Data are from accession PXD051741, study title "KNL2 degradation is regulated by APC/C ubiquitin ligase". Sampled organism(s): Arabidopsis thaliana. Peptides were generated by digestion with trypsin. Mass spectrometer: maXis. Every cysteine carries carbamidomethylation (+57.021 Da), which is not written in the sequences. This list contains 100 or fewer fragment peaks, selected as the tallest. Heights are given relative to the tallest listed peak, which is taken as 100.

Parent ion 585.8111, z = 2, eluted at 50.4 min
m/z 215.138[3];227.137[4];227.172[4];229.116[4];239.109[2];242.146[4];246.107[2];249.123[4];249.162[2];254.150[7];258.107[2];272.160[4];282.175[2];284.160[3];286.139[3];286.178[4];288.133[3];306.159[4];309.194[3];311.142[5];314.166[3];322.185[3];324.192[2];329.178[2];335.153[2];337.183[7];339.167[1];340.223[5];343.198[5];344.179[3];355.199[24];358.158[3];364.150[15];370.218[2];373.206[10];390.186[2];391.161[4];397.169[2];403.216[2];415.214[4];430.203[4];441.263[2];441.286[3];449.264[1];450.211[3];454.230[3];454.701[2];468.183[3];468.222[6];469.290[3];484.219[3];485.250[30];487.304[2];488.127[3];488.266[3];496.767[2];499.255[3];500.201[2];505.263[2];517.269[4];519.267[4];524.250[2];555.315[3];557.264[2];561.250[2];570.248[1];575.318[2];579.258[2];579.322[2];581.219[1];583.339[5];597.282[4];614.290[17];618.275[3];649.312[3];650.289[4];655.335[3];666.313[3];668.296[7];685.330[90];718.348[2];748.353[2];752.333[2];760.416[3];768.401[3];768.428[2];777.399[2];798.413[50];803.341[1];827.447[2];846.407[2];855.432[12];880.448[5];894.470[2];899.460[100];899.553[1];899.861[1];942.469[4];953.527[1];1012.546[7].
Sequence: TGITIAEYFR [high, 99%]
Mods: none | Calculated monoisotopic mass: 1169.6081 Da | Intensity explained: 61% | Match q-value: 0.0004 | Measured neutral mass: 1169.608 Da | Termini: one end was not made by the enzyme | Order not fixed by the main ion series: T1-G2, F9-R10
Assignments:
- 322.185: y2
- 485.250: y3
- 614.290: y4
- 685.330: y5
- 798.413: y6
- 899.460: y7
- 1012.546: y8
- 272.160: b3
- 373.206: b4
- 468.222: y3-NH3
- 668.296: y5-NH3
- 254.150: b3-H2O
- 355.199: b4-H2O
- 215.138: int(IT)
- 286.178: int(TIA)
- 364.150: int(AEY)